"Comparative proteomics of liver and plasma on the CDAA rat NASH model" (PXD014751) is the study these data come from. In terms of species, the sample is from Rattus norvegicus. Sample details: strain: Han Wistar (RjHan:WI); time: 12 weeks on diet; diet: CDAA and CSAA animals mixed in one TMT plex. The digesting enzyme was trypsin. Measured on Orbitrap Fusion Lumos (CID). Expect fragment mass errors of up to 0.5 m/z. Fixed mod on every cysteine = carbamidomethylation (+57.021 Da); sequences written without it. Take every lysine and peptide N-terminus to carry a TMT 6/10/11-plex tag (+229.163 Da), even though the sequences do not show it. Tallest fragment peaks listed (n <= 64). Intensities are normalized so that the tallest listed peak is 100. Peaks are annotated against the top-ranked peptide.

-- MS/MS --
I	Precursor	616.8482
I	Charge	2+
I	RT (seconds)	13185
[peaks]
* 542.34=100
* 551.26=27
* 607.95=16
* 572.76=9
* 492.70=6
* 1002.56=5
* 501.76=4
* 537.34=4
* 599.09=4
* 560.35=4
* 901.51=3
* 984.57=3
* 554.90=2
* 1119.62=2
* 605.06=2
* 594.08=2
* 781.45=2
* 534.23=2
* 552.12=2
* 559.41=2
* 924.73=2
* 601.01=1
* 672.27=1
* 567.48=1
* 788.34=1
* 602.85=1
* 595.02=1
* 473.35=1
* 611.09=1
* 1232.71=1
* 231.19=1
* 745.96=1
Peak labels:
y2 +VL: 231.19
b3 +QSD: 560.35
b6 +DIL: 901.51
b7 +T: 1002.56
b3-H2O: 542.34
b7-H2O: 984.57
precursor-H2O++: 607.95
Likeliest peptide: QSDDILTVL
How sure: 0.98
Modifications: only the fixed ones | Formula: C51[13C]4H94N11[15N]O19 | Calculated mass: 1231.6863 Da | Mass error: -3.6 ppm | Bond coverage: 3 of 8 | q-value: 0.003 | Source protein: IQ motif containing GTPase activating protein 2 (Iqgap2, A0A8I6AM38) | Protein positions: 553-561 | Measured neutral mass: 1231.682 Da | Order not shown by the fragments: Q1-D3, D4-L6, V8-L9